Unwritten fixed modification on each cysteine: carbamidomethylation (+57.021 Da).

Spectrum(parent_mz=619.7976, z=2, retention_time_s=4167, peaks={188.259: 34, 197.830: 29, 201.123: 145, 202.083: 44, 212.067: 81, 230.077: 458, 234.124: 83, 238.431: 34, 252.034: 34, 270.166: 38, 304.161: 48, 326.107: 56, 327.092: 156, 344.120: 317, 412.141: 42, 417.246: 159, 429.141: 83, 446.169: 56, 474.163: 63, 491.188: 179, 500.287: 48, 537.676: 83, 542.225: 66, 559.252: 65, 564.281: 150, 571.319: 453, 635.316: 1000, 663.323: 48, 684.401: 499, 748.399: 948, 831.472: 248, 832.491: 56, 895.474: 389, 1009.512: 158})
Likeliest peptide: DNNFLAM[Oxidation]LER
Reliability: almost certain
Formula: C52H83N15O18S
Theoretical neutral mass: 1237.5761 Da
Species: Homo sapiens
Measured neutral mass: 1237.581 Da
Order taken from the database: D1-N2, E9-R10
Peaks accounted for:
* 202.083 = a2
* 212.067 = b2-H2O
* 230.077 = b2
* 304.161 = y2
* 326.107 = b3-H2O
* 327.092 = b3-NH3
* 344.120 = b3
* 417.246 = y3
* 474.163 = b4-NH3
* 491.188 = b4
* 564.281 = y4
* 571.319 = y5-CH4SO
* 635.316 = y5
* 684.401 = y6-CH4SO
* 748.399 = y6
* 831.472 = y7-CH4SO
* 895.474 = y7
* 1009.512 = y8

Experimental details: Organism: Homo sapiens. Recorded for this sample: material: exosomes (extracellular vesicles) from AML blasts; clinical group: acute myeloid leukemia; method: LC-MS/MS, Q Exactive. Peptides were generated by digestion with trypsin. Tandem mass spectra were obtained by HCD.